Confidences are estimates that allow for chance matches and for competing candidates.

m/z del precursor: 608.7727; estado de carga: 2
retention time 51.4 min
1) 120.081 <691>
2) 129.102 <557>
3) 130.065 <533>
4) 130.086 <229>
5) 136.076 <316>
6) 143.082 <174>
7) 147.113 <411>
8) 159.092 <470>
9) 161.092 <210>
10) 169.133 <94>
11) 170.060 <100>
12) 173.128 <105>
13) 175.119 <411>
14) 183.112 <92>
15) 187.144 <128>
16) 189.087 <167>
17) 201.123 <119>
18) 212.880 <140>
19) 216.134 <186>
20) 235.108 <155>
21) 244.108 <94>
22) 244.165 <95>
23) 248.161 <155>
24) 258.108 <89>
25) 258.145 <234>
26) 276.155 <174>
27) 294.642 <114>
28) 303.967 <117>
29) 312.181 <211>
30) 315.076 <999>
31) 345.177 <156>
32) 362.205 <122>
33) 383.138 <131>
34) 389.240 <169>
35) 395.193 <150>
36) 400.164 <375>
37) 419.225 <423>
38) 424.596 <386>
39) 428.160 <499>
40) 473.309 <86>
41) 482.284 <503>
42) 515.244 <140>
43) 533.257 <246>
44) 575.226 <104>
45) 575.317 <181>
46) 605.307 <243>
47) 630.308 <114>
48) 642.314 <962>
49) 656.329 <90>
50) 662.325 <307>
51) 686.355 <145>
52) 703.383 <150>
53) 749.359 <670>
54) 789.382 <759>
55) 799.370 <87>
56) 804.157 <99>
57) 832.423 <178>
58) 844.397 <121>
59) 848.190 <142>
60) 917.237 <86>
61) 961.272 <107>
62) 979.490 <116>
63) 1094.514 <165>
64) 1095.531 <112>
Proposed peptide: C(pyrocam)GNLFC(cam)GLHR
Match confidence: 70%
Marked peaks: imm. F 120.081, y1 175.119, y2 312.181, b3 315.076, y6²⁺ 395.193, a4 400.164, b4 428.160, y4 482.284, b5 575.226, y5 642.314, y6 789.382

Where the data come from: Sample source (organism): Homo sapiens. Conditions of this sample: run type: blank. The peptides come from proteins digested with trypsin. The instrument was Q Exactive HF, and the fragmentation method was HCD.